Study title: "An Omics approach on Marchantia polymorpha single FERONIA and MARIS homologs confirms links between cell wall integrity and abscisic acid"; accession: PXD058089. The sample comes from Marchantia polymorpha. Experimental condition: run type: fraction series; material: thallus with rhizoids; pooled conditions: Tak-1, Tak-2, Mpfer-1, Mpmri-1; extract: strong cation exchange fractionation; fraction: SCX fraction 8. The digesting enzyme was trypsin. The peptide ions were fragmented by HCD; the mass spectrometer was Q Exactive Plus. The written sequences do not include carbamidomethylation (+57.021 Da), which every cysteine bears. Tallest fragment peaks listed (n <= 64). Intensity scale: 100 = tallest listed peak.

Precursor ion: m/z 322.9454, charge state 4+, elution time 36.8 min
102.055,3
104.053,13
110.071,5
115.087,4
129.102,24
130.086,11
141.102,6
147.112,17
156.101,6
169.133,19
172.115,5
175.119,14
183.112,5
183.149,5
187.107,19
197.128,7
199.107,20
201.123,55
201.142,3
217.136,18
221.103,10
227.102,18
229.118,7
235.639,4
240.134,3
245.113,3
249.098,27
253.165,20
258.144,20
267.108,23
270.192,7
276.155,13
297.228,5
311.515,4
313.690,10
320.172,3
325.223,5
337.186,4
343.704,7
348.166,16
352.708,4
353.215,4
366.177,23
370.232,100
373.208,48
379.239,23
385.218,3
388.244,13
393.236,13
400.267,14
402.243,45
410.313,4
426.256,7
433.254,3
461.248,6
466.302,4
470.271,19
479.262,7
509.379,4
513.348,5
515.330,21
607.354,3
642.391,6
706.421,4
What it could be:
1. EHVIKPVIPEK [99%]
Monoisotopic mass: 1287.7551 Da
Precursor mass error: -2.0 ppm
Matched intensity: 40%
Backbone bonds with an ion: 9 of 10
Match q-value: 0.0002
Organism: Marchantia polymorpha
Observed mass: 1287.752 Da
Fragment matches:
373.208 → y3
402.243 → b7²⁺
249.098 → b2-H2O
129.102 → y1-H2O
267.108 → b2
366.177 → b3
258.144 → y2-H2O
187.107 → y3²⁺
147.112 → y1
348.166 → b3-H2O
393.236 → b7-H2O²⁺
276.155 → y2
130.086 → y1-NH3
343.704 → b6-H2O²⁺
479.262 → b4
461.248 → b4-H2O
325.223 → int KPV
110.071 → immonium H
352.708 → b6²⁺
240.134 → b4²⁺
607.354 → b5
102.055 → a1